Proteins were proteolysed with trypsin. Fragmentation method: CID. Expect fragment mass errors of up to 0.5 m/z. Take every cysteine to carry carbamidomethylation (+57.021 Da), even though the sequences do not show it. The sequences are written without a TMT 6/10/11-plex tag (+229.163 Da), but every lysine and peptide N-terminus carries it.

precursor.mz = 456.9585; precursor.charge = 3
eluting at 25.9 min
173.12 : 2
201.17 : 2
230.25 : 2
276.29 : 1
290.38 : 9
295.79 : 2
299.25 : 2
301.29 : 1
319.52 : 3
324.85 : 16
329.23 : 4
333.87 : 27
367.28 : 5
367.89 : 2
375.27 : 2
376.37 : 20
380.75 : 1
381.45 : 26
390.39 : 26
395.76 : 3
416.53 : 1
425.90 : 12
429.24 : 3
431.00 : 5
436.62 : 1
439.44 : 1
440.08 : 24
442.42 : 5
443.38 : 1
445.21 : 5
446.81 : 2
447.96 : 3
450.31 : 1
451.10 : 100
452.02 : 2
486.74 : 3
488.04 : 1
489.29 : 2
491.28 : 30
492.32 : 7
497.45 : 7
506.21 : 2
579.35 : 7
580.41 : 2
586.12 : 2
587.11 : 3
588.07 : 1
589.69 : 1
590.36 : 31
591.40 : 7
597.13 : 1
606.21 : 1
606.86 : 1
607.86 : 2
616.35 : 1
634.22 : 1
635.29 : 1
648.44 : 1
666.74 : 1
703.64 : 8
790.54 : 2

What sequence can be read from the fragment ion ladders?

The neutral mass of the precursor (m/z 456.9585, 3+) is 1367.854 Da.

y series read C-terminus first; origin at water plus a proton (19.018):
y1 376.37: +357.35 = K(+229.16)
y2 491.28: +114.91 = D
y3 590.36: +99.08 = V
The gap from the last y ion to the whole peptide (MH+) is 778.50, which corresponds to residues not identified by this step

From the N-terminus, the b series, with one proton (1.007) as its origin:
b1 329.23: +328.22 = V with the terminal +229.16
b2 442.42: +113.19 = L/I
b3 579.35: +136.93 = H

From b 579.35, y 590.36 and the neutral mass: 200.16 = a gap, perhaps A + E, or L/I + S, or T + V

So far the sequence reads VLH<gap 200.16>VDK, with masses in place of the unread parts. L = Leu or Ile.

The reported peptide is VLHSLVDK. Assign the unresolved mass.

200.16: SL, 200.116 by calculation
Total: 1367.854 Da calculated, 1367.854 Da from the precursor.

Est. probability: 99%
Peak assignments: 376.37 (y1), 491.28 (y2), 590.36 (y3), 395.76 (y5^2+), 329.23 (b1), 442.42 (b2), 579.35 (b3), 290.38 (b3^2+), 333.87 (b4^2+), 390.39 (b5^2+), 440.08 (b6^2+), 497.45 (b7^2+), 324.85 (b4-18^2+), 381.45 (b5-18^2+), 451.10 (precursor-18^3+), 443.38 (b2 iso1), 492.32 (y2 iso1), 580.41 (b3 iso1), 591.40 (y3 iso1)